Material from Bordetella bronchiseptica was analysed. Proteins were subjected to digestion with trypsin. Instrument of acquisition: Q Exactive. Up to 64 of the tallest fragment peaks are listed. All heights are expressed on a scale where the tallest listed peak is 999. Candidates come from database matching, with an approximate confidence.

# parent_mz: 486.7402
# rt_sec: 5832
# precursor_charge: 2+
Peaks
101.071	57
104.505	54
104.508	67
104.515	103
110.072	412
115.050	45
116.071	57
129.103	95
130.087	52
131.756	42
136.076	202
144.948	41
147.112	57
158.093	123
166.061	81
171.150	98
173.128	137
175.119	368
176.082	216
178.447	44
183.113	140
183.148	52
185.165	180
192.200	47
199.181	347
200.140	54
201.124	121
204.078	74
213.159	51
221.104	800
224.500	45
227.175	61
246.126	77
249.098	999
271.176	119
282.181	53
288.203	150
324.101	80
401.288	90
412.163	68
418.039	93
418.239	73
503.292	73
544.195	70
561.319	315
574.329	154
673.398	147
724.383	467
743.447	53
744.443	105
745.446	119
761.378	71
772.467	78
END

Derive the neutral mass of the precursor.
971.466 Da, where the mass equals 2 times (m/z − 1.00728).

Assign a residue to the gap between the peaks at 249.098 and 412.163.
It works out to 163.065, which fits tyrosine (Y) (residue mass 163.063).

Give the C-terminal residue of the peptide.
Arginine, symbol R.

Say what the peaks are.
y1 175.12 | y2 288.20 | y3 401.29 | y4 561.32 | y5 724.38 | b2 249.10 | b3 412.16 | y1-NH3 158.09 | y2-NH3 271.18 | a2 221.10 | internal IL-CO 199.18 | internal IL 227.18 | internal YC(cam) 324.10 | imm Q 101.07 | imm H 110.07 | imm Y 136.08

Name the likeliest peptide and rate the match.
1. (pyro)-QHYC(cam)ILR (prob. 0.99)
Apparently also in the isolation window: VTVVATGLGR, 2+, precursor 486.80. Ions: b2 201.12 | y5 503.29 | y6 574.33 | y7 673.40 | y8 772.47